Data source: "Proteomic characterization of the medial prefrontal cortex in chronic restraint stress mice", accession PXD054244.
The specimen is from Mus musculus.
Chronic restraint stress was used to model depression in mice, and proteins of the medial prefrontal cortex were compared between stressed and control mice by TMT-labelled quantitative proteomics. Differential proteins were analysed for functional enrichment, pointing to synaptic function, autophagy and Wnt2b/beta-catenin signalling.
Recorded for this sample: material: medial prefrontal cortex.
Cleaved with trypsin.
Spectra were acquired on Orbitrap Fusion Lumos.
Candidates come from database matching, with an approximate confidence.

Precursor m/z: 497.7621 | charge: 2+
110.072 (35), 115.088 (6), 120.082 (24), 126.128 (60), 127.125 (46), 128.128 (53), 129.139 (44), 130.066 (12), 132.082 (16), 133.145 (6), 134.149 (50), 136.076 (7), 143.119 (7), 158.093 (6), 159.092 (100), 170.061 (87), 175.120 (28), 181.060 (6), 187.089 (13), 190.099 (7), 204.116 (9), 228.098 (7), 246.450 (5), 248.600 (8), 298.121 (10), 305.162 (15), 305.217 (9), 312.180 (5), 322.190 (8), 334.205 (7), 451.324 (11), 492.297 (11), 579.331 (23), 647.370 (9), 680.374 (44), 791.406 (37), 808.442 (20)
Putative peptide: WQTSGIFR
Chance of being right: 99%
Modifications: none
Error: +6.5 ppm
Bonds covered: 6 of 7
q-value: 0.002
Taxon: Mus musculus
Observed mass: 993.510 Da
Order not fixed by the main ion series: G5-I6
Assignments: y1+ at 175.120 | y2+ at 322.190 | y4+ at 492.297 | y5+ at 579.331 | y6+ at 680.374 | y7+ at 808.442 | y1-NH3+ at 158.093 | y2-NH3+ at 305.162 | y7-NH3+ at 791.406 | b2-NH3+ at 298.121 | Imm-F at 120.082 | Imm-W at 159.092